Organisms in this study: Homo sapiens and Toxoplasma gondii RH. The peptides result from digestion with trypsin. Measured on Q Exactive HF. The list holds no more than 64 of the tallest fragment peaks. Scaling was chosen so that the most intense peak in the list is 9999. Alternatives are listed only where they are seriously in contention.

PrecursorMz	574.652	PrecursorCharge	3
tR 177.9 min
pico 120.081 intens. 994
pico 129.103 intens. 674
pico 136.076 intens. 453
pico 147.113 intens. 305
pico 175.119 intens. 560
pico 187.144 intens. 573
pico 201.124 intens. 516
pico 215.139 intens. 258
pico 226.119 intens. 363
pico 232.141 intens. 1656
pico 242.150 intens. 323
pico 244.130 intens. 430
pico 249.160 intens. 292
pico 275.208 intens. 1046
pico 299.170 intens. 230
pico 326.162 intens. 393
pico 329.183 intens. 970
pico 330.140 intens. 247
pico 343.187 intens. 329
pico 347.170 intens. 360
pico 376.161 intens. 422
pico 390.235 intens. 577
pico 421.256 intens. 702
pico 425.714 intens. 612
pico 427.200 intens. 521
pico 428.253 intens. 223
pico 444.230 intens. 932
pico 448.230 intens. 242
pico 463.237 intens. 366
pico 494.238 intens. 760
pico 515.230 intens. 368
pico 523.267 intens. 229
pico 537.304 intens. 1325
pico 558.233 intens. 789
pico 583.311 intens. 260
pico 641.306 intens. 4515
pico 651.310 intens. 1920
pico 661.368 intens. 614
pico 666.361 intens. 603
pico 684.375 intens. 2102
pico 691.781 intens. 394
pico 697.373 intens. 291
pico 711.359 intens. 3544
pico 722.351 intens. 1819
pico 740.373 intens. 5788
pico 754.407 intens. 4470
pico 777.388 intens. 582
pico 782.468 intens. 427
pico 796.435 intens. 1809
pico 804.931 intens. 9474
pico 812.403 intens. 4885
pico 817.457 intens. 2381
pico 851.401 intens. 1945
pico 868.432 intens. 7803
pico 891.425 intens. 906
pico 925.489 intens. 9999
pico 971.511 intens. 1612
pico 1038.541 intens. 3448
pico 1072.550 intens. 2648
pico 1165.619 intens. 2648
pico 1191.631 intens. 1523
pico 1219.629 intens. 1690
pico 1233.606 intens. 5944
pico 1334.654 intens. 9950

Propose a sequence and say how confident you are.
ITWRPGVDIFFDKK
Chance of being right: 99%

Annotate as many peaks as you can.
147.113 y1; 275.208 y2; 390.235 y3; 537.304 y4; 684.375 y5; 1165.619 y10; 583.311 y10 2+; 661.368 y11 2+; 754.407 y12 2+; 804.931 y13 2+; 215.139 b2; 925.489 b8; 129.103 y1-H2O; 666.361 y5-H2O; 448.230 y7-NH3 2+; 187.144 a2; 120.081 F immonium

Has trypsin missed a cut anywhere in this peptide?
The sequence shows 1: after K13.

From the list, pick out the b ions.
b2 and b8.

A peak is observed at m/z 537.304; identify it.
m/z 537.304, ion y4, the last 4 residues (FDKK), charge 1+.